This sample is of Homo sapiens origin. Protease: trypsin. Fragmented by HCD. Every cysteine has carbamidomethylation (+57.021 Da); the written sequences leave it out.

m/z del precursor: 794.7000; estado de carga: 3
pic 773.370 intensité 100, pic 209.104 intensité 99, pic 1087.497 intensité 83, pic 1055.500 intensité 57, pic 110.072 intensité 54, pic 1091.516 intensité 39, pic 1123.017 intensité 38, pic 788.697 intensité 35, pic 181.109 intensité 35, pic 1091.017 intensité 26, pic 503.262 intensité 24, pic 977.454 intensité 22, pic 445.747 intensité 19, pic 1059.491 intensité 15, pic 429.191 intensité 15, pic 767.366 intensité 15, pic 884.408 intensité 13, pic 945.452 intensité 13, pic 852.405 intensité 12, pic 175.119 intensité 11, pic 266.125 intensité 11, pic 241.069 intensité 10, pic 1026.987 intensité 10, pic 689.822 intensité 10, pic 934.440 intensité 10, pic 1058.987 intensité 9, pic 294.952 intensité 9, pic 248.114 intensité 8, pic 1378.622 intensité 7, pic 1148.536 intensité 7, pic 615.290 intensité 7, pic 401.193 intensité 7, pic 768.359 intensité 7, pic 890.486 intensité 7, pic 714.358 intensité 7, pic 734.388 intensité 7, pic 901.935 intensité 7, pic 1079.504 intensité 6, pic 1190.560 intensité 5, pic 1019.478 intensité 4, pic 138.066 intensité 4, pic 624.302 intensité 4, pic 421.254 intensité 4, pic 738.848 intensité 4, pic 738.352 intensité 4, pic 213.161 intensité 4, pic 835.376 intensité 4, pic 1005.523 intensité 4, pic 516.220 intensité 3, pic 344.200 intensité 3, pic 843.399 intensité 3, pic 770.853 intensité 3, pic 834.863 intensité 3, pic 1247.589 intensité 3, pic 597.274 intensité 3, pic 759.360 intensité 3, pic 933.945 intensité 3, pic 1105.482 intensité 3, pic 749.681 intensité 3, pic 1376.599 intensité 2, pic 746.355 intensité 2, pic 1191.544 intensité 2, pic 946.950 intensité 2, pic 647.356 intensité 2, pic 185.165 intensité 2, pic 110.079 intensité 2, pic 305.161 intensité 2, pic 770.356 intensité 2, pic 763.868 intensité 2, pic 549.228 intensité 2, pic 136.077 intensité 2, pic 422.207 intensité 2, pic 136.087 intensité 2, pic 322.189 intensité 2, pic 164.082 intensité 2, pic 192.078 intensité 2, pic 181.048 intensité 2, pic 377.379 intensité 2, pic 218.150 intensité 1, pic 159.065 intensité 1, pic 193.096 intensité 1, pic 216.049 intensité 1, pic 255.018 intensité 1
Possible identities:
1) HAGYSVVEM[Oxidation]NASDDRSPEVFR, 99%
Modifications: oxidation on M9
Molecular formula: C100H152N30O36S
Calculated monoisotopic mass: 2381.0706 Da
Error: +3.2 ppm
Backbone bonds with an ion: 15 of 20
Measured neutral mass: 2381.078 Da
Residues the ladder does not order: M9-D13, P17-E18
Identified fragments: 110.072: H immonium, 136.077: Y immonium, 175.119: y1, 181.109: a2, 209.104: b2, 248.114: b3-18, 266.125: b3, 305.161: y2-17, 322.189: y2, 401.193: a4, 421.254: y3, 422.207: b8(2+), 429.191: b4, 445.747: y7(2+), 503.262: y8(2+), 516.220: b5, 597.274: b6-18, 615.290: b6, 647.356: y5, 714.358: b7, 734.388: y6, 738.352: y13-64(2+), 738.848: y13-64(2+) 13C, 770.356: y13(2+), 770.853: y13(2+) 13C, 773.370: p-64(3+), 788.697: p-18(3+), 834.863: y14(2+), 843.399: b8, 852.405: y15-64(2+), 884.408: y15(2+), 890.486: y7, 901.935: y16-64(2+), 933.945: y16(2+), 945.452: y17-64(2+), 977.454: y17(2+), 1005.523: y8, 1026.987: y18-64(2+), 1055.500: y19-64(2+), 1058.987: y18(2+), 1059.491: y18(2+) 13C, 1087.497: y19(2+), 1091.017: y20-64(2+), 1091.516: y20-64(2+) 13C, 1123.017: y20(2+), 1190.560: y10-17, 1191.544: p(2+)